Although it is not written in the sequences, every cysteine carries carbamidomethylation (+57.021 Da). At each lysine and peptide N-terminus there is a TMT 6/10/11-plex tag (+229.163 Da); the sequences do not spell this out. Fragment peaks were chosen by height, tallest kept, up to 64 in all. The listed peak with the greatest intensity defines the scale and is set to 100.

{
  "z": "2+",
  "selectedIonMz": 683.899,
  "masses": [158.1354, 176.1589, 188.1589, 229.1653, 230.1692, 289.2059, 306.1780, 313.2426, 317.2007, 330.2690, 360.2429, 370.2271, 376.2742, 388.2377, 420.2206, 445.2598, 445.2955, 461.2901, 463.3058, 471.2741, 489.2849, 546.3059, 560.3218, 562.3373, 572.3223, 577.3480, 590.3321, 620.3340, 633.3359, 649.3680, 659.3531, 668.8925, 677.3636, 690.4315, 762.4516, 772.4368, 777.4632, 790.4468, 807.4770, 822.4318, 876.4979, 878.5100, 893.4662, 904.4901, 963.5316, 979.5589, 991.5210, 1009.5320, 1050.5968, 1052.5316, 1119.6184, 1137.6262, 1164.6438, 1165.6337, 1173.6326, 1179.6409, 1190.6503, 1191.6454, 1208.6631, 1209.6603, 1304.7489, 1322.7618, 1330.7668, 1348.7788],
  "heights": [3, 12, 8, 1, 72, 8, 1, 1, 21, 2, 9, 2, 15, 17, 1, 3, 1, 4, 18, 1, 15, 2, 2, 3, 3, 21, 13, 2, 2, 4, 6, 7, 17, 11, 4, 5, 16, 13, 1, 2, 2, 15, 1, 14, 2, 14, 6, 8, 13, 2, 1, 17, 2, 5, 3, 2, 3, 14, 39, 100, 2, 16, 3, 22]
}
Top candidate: SATTSLNSK (confident, 99%)
Modifications: only the fixed ones; Formula: C52[13C]8H105N13[15N]2O20; Explained intensity: 56%; Cleavages seen: 8 of 8; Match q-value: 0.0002; Residues the ladder does not order: none
Annotation: y1 at 376.2742 | y2 at 463.3058 | y3 at 577.3480 | y4 at 690.4315 | y5 at 777.4632 | y6 at 878.5100 | y7 at 979.5589 | y8 at 1050.5968 | b1 at 317.2007 | b2 at 388.2377 | b3 at 489.2849 | b4 at 590.3321 | b5 at 677.3636 | b6 at 790.4468 | b7 at 904.4901 | b8 at 991.5210 | y2-H2O at 445.2955 | y3-NH3 at 560.3218 | b2-H2O at 370.2271 | b3-H2O at 471.2741 | b4-H2O at 572.3223 | b5-H2O at 659.3531 | b6-H2O at 772.4368 | a1 at 289.2059 | a2 at 360.2429 | a3 at 461.2901 | a4 at 562.3373 | a5 at 649.3680 | a6 at 762.4516 | a7 at 876.4979 | a8 at 963.5316 | intact tag at 230.1692

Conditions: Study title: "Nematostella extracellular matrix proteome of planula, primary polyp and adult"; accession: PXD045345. The sample was taken from Nematostella vectensis. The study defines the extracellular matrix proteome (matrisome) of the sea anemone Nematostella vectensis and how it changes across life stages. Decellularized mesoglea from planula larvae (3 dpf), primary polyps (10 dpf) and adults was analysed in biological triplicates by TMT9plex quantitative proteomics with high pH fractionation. Sample conditions: material: decellularized mesoglea (extracellular matrix). Peptides were generated by digestion with trypsin. The data come from Q Exactive.